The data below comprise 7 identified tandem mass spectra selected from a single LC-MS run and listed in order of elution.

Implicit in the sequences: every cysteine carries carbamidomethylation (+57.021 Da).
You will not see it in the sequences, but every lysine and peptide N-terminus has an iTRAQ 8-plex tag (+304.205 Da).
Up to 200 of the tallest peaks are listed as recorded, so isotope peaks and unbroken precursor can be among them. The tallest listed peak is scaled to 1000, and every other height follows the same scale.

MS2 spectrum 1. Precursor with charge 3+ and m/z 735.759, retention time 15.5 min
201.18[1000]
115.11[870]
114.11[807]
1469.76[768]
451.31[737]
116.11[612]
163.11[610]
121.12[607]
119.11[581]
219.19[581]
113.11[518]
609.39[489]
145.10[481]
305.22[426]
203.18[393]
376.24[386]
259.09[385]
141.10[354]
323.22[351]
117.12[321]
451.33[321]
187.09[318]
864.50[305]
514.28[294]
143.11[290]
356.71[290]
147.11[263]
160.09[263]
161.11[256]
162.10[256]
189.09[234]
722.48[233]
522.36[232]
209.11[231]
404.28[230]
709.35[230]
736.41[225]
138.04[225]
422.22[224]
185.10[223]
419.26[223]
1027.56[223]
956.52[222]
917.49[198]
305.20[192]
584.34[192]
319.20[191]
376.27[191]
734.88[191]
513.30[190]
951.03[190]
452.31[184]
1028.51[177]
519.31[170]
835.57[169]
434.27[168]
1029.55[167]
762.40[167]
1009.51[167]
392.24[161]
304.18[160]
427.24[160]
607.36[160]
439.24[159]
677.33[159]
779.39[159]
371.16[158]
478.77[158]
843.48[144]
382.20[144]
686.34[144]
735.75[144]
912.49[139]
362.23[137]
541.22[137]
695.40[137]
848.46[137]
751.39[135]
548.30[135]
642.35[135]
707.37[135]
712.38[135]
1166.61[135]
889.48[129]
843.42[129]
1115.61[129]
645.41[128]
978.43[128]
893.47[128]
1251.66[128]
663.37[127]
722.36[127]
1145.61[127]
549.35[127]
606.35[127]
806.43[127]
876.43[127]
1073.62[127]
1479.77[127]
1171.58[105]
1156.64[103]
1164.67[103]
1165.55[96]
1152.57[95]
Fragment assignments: 522.36 is y2, 609.39 is y3, 305.20 is y3(2+), 722.48 is y4, 835.57 is y5, 376.24 is b1, 584.34 is b3, 356.71 is b4(2+), 422.22 is b5(2+), 956.52 is b6, 478.77 is b6(2+), 1027.56 is b7, 514.28 is b7(2+), 642.35 is b9(2+), 695.40 is b4-17, 113.11 is reporter ion, 114.11 is reporter ion, 115.11 is reporter ion, 116.11 is reporter ion, 117.12 is reporter ion, 119.11 is reporter ion
ID: AHAQMLAQQSLISAK (0.99)
Calculated monoisotopic mass: 2204.2561 Da | Protein's organism: Arachis hypogaea

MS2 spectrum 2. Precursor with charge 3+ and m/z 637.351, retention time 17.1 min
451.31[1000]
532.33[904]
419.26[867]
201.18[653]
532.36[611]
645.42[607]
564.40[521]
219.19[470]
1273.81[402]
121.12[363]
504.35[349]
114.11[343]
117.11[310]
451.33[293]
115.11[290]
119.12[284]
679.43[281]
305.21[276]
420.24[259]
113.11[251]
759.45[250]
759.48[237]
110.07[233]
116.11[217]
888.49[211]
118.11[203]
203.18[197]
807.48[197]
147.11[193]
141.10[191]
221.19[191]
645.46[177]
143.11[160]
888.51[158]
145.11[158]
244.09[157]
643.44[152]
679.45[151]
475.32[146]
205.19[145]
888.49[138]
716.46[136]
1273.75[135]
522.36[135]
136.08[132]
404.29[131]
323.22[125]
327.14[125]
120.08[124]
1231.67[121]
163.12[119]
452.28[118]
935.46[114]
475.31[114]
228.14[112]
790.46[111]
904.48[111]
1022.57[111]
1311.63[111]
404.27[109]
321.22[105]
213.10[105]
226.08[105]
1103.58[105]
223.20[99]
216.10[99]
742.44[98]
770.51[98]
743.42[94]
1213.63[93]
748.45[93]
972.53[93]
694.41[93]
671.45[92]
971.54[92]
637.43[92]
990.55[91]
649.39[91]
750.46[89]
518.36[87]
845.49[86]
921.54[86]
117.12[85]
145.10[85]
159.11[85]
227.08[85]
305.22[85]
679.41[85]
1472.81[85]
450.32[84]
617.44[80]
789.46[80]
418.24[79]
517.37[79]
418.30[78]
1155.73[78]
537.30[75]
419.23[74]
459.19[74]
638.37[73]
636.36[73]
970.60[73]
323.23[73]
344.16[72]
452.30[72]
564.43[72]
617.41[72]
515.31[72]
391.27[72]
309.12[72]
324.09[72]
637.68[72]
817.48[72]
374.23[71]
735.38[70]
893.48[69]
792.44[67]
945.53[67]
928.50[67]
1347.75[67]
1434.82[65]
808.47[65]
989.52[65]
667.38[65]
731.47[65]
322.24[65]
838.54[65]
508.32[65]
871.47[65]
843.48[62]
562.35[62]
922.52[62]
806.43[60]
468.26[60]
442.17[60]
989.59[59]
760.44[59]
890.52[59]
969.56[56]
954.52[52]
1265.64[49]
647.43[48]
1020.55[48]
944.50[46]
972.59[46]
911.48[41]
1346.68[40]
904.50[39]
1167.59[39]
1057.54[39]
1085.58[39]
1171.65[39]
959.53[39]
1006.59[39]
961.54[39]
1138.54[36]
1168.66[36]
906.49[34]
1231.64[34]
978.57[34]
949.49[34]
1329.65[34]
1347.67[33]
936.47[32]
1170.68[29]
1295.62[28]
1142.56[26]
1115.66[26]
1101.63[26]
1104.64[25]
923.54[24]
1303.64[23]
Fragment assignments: 451.31 is y1, 564.40 is y2, 679.43 is y3, 807.48 is y4, 921.54 is y5, 1022.57 is y6, 1265.64 is y8, 419.26 is b1, 532.33 is b2, 645.42 is b3, 759.48 is b4, 888.51 is b5, 1103.58 is b7, 1231.67 is b8, 1346.68 is b9, 789.46 is y4-18, 790.46 is y4-17, 904.50 is y5-17, 515.31 is b2-17, 742.44 is b4-17, 871.47 is b5-17, 971.54 is b6-18, 972.53 is b6-17, 1085.58 is b7-18, 1213.63 is b8-18, 1329.65 is b9-17, 391.27 is a1, 504.35 is a2, 731.47 is a4, 459.19 is int. NETN, 305.21 is cleaved tag, 113.11 is reporter ion, 114.11 is reporter ion, 115.11 is reporter ion, 116.11 is reporter ion, 117.11 is reporter ion, 117.12 is reporter ion, 118.11 is reporter ion, 119.12 is reporter ion
ID: NLLNETNQDLK (0.99)
Calculated monoisotopic mass: 1909.0730 Da

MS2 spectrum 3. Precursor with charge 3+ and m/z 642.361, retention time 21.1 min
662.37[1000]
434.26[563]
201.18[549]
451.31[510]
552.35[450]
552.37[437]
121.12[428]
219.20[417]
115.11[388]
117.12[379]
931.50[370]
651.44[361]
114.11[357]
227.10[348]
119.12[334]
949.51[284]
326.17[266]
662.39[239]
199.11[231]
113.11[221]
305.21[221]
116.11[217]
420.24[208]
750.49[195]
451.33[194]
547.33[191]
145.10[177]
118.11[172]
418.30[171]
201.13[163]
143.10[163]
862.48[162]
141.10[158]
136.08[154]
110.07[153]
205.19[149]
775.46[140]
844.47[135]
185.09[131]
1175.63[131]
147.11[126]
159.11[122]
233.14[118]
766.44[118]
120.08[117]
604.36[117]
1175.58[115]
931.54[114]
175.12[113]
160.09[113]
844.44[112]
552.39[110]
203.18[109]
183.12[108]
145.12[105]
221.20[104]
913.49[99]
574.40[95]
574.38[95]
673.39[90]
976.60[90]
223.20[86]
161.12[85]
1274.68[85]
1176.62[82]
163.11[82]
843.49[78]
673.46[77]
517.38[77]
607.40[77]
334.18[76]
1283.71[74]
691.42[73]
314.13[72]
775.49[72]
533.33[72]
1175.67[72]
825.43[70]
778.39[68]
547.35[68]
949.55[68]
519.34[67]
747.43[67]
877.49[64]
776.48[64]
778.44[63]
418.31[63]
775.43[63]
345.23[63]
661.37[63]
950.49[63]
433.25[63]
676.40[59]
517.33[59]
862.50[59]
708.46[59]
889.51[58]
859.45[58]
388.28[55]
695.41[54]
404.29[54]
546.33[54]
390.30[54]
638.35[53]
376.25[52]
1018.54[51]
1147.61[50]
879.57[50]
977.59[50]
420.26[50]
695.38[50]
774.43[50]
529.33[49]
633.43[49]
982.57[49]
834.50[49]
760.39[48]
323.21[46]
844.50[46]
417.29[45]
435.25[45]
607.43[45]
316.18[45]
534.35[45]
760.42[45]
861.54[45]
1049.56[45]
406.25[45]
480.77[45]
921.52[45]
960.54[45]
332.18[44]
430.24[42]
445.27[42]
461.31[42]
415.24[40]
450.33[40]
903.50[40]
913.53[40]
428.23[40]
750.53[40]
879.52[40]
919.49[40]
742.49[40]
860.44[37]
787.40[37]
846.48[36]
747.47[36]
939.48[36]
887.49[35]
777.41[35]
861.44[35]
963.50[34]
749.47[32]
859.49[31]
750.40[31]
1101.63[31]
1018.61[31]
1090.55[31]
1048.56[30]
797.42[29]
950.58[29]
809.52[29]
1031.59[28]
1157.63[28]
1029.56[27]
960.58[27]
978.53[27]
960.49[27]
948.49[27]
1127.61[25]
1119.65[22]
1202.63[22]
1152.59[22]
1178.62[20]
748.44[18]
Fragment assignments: 451.31 is y1, 552.37 is y2, 651.44 is y3, 750.49 is y4, 976.60 is y6, 434.26 is b1, 547.33 is b2, 662.37 is b3, 775.46 is b4, 862.48 is b5, 949.51 is b6, 1175.63 is b8, 1274.68 is b9, 534.35 is y2-18, 633.43 is y3-18, 861.54 is y5-18, 862.50 is y5-17, 529.33 is b2-18, 844.47 is b5-18, 931.50 is b6-18, 406.25 is a1, 519.34 is a2, 921.52 is a6, 1147.61 is a8, 314.13 is int. SPE, 305.21 is cleaved tag, 113.11 is reporter ion, 114.11 is reporter ion, 115.11 is reporter ion, 116.11 is reporter ion, 117.12 is reporter ion, 118.11 is reporter ion, 119.12 is reporter ion, 121.12 is reporter ion
ID: ELDLSSPEVVTK (0.99)
Calculated monoisotopic mass: 1924.0978 Da

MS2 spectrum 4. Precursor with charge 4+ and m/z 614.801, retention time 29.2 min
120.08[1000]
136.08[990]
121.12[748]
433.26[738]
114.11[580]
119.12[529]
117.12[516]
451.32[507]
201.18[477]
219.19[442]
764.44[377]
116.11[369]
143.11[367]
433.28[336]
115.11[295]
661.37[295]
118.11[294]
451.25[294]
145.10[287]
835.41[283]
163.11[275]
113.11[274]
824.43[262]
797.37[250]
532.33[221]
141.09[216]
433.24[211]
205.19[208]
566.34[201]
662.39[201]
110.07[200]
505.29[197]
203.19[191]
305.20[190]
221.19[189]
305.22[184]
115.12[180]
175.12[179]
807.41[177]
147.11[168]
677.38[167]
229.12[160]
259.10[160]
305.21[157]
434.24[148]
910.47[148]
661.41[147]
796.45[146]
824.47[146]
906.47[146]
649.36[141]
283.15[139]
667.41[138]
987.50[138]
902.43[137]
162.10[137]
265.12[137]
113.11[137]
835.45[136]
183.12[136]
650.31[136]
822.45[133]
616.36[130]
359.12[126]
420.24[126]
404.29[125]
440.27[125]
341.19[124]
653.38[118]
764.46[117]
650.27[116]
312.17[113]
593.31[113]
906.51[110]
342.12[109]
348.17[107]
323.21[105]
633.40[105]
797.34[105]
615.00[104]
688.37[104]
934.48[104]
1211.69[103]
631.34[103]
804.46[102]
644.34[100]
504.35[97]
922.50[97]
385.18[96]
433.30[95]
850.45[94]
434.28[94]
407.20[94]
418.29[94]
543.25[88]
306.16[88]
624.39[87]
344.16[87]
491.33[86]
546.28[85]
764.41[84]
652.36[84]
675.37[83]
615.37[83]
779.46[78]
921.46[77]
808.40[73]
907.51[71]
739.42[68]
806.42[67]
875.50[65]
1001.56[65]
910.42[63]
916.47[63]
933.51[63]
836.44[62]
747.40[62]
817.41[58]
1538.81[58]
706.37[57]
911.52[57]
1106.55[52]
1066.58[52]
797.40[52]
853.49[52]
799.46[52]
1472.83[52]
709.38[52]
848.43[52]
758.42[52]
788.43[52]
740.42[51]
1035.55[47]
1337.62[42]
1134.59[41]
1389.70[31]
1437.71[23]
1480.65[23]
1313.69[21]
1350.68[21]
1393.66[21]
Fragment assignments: 451.32 is y1, 566.34 is y2, 667.41 is y3, 764.44 is y4, 433.26 is b1, 532.33 is b2, 661.37 is b3, 824.43 is b4, 987.50 is b5, 1134.59 is b6, 747.40 is y4-17, 808.40 is y11-17(2+), 644.34 is b3-17, 806.42 is b4-18, 807.41 is b4-17, 504.35 is a2, 359.12 is int. DEN, 136.08 is imm. Y, 113.11 is reporter ion, 113.11 is reporter ion, 114.11 is reporter ion, 115.11 is reporter ion, 115.12 is reporter ion, 116.11 is reporter ion, 117.12 is reporter ion, 118.11 is reporter ion, 119.12 is reporter ion
ID: QVEYYFSDENLPTDK (0.99)
Calculated monoisotopic mass: 2455.2368 Da

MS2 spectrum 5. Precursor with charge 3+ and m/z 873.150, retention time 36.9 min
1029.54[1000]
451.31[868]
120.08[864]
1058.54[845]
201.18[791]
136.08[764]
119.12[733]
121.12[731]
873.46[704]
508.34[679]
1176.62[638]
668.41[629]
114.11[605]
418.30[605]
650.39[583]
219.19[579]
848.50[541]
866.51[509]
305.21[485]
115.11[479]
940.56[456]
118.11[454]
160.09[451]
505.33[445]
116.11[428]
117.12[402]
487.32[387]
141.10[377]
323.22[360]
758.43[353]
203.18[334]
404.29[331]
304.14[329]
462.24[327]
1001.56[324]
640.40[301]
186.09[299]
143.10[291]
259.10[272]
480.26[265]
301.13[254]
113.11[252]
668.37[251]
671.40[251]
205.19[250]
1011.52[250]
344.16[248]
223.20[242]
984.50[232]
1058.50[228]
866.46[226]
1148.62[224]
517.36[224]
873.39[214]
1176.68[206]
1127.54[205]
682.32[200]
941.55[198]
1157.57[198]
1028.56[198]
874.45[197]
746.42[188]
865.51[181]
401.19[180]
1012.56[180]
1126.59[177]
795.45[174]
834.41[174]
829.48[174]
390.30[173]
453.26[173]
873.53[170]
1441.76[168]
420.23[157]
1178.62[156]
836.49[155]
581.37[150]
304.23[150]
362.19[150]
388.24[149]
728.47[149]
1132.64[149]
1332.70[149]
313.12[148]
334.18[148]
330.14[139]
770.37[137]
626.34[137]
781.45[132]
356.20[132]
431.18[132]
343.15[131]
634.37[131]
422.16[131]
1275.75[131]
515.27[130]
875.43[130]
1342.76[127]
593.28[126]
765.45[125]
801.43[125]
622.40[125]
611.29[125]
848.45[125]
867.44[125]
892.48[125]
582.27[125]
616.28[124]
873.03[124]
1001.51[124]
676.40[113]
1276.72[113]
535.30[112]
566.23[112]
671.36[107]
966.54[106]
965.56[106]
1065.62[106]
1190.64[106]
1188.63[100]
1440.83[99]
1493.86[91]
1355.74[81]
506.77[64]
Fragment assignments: 451.31 is y1, 508.34 is y2, 671.40 is y3, 758.43 is y4, 1001.51 is y6, 1058.54 is y7, 1441.76 is y11, 418.30 is b1, 505.33 is b2, 765.45 is b4, 866.51 is b5, 1029.54 is b6, 1176.62 is b7, 1332.70 is b9, 984.50 is y6-17, 487.32 is b2-18, 650.39 is b3-18, 848.50 is b5-18, 390.30 is a1, 640.40 is a3, 1001.56 is a6, 1148.62 is a7, 867.44 is precursor-17(3+), 136.08 is imm. Y, 305.21 is cleaved tag, 113.11 is reporter ion, 114.11 is reporter ion, 115.11 is reporter ion, 116.11 is reporter ion, 117.12 is reporter ion, 118.11 is reporter ion, 119.12 is reporter ion
ID: LSYPTYFVGQVGQDSYGK (0.99)
Calculated monoisotopic mass: 2616.3685 Da

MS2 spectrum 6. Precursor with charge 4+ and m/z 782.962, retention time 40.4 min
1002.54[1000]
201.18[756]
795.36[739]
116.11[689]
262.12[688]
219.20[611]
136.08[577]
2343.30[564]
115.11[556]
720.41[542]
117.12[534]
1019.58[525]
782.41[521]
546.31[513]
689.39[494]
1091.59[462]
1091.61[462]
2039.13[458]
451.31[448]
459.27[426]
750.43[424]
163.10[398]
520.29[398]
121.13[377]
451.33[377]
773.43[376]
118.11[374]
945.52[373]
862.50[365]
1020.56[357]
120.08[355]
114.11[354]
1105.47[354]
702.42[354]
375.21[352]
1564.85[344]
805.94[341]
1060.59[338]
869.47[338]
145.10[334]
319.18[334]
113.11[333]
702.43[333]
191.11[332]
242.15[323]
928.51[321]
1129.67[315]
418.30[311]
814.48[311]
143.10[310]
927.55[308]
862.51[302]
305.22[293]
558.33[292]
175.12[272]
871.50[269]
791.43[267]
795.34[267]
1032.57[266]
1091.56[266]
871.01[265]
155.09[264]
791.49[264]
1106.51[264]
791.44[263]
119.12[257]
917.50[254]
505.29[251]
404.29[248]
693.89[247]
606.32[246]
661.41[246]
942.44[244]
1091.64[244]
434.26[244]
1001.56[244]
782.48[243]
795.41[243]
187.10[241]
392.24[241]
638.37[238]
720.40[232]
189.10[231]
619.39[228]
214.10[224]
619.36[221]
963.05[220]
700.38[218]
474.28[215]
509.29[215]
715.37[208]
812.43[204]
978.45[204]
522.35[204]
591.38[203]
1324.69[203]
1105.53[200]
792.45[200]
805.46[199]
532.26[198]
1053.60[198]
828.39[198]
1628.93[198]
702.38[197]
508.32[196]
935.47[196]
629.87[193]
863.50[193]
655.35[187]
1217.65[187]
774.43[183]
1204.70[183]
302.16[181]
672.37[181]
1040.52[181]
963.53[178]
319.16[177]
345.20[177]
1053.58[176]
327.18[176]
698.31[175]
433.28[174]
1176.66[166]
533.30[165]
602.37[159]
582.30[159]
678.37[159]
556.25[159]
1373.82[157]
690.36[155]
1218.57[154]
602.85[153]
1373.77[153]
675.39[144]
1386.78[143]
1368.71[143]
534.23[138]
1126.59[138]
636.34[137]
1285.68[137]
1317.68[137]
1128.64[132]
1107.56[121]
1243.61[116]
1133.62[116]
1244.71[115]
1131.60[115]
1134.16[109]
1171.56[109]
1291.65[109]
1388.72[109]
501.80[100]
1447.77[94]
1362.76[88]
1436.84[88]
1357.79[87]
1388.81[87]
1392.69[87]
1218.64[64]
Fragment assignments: 451.31 is y1, 1129.67 is y4, 629.87 is y5(2+), 1386.78 is y6, 693.89 is y6(2+), 750.43 is y7(2+), 814.48 is y8(2+), 871.01 is y9(2+), 927.55 is y10(2+), 963.05 is y11(2+), 1134.16 is y15(2+), 392.24 is b1, 520.29 is b2, 619.36 is b3, 720.41 is b4, 791.44 is b5, 862.50 is b6, 963.53 is b7, 1020.56 is b8, 1091.61 is b9, 1204.70 is b10, 1388.81 is b12, 805.46 is y8-18(2+), 805.94 is y8-17(2+), 702.42 is b4-18, 773.43 is b5-18, 945.52 is b7-18, 1002.54 is b8-18, 591.38 is a3, 242.15 is int. GAI, 113.11 is reporter ion, 114.11 is reporter ion, 115.11 is reporter ion, 116.11 is reporter ion, 117.12 is reporter ion, 118.11 is reporter ion, 119.12 is reporter ion, 774.43 is b5-18 13C, 792.45 is b5 13C
ID: SQVTAATGAIALIQLQEDMKK (0.99)
Calculated monoisotopic mass: 3127.8043 Da

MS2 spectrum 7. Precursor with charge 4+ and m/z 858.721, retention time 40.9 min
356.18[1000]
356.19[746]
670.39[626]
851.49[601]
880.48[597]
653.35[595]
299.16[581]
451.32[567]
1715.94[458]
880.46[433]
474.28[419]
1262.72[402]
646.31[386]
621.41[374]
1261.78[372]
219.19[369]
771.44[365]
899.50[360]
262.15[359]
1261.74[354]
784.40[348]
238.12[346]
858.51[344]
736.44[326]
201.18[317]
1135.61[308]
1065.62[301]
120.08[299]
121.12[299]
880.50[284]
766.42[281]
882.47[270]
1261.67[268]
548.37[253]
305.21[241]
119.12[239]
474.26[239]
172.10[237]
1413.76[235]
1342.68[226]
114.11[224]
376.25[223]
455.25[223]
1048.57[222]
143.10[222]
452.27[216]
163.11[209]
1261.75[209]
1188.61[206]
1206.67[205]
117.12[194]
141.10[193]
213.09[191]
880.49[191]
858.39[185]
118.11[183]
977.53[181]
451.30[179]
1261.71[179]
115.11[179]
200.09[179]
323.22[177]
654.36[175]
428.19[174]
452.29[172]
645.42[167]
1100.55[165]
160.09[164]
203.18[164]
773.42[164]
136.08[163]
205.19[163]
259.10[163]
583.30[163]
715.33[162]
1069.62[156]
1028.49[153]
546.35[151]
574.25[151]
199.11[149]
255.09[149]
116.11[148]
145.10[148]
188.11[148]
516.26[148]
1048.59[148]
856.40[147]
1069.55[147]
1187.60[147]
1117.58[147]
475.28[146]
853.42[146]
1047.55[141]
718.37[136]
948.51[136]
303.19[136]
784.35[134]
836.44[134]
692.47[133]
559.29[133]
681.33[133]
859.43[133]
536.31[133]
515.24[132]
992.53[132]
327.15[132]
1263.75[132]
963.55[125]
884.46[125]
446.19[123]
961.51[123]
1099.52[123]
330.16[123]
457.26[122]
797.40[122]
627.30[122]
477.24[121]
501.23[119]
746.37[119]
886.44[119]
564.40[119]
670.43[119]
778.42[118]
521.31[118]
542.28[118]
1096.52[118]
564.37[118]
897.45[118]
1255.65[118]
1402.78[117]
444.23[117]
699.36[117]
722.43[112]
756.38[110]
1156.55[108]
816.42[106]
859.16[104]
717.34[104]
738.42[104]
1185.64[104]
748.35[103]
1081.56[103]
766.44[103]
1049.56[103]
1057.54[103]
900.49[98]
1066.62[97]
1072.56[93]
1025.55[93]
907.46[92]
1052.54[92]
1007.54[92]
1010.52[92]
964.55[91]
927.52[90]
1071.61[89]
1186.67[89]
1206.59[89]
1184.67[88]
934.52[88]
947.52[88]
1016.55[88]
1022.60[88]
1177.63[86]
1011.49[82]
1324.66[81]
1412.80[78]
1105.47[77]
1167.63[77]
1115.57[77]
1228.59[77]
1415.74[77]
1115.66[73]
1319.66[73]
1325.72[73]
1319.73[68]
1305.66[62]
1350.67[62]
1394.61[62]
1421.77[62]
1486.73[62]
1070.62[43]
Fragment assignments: 474.26 is y4, 670.39 is y6, 771.44 is y7, 899.50 is y8, 1255.65 is y12, 1342.68 is y13, 1413.76 is y14, 452.29 is b1, 653.35 is b3, 766.44 is b4, 880.49 is b5, 977.53 is b6, 1048.57 is b7, 1135.61 is b8, 1319.73 is b10, 882.47 is y8-17, 1324.66 is y13-18, 1117.58 is b8-18, 1402.78 is b11-18, 305.21 is cleaved tag, 114.11 is reporter ion, 115.11 is reporter ion, 116.11 is reporter ion, 117.12 is reporter ion, 118.11 is reporter ion, 119.12 is reporter ion, 121.12 is reporter ion
ID: FSNLNPASAITVEPSSVASADGLQTPVPTTR (0.90)
Calculated monoisotopic mass: 3430.7887 Da | Protein's organism: Arachis hypogaea

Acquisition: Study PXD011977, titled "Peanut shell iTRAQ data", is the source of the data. Sample from Arachis hypogaea. The sample: run type: fraction series; material: shell; extract: high-pH reversed-phase peptide fraction; itraq channels: mixed treatment conditions. The enzyme used for digestion was trypsin. Acquired on TripleTOF 5600.